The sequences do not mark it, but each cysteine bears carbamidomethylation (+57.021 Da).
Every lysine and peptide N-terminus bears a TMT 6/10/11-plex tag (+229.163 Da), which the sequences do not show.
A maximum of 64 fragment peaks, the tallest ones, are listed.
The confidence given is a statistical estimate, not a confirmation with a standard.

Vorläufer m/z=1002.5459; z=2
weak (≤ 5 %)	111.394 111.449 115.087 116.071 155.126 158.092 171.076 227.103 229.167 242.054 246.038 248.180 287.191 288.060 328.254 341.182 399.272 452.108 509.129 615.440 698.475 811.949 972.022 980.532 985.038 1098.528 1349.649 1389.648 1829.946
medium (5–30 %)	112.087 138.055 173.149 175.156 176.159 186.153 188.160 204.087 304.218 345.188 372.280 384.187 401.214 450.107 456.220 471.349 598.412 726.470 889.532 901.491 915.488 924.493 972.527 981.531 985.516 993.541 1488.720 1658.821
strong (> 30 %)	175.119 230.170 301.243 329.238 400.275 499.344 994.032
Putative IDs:
- VAVVQYSGTGQQRPER: high, 99%
Formula: C83[13C]4H143N26[15N]O27; Precursor error: +1.1 ppm; Explained intensity: 71%; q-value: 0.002; Taxon: Homo sapiens; Residues whose order the peaks leave open: S7-R13, P14-E15
Assignments:
- 175.119: y1
- 401.214: y3
- 329.238: b1
- 400.275: b2
- 499.344: b3
- 598.412: b4
- 726.470: b5
- 889.532: b6
- 915.488: b15^2
- 158.092: y1-NH3
- 384.187: y3-NH3
- 1098.528: y10-NH3
- 1389.648: y12-NH3
- 1488.720: y13-NH3
- 1658.821: y15-NH3
- 301.243: a1
- 372.280: a2
- 471.349: a3
- 698.475: a5
- 993.541: parent-H2O^2
- 994.032: parent-NH3^2
- 227.103: int(PE)
- 112.087: Imm-R-NH3
- 230.170: cleaved tag

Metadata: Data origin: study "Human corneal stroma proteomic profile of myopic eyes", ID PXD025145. Species: Homo sapiens. Cross-sectional case-control study comparing the corneal stroma proteome of eyes with low versus high myopia, using lenticules removed during small incision lenticule extraction surgery. Nine eyes per group were pooled into three mixtures per group, labelled with TMT and analysed together in one multiplex split into fractions; key proteins were validated by PRM. Conditions of this sample: run type: fraction series; material: corneal stroma tissue (surgical lenticule); clinical group: myopia; tmt channels: low myopia (3 pools) and high myopia (3 pools); fraction: fraction 8. Enzyme used for proteolysis: trypsin. Which instrument and fragmentation? Q Exactive and HCD.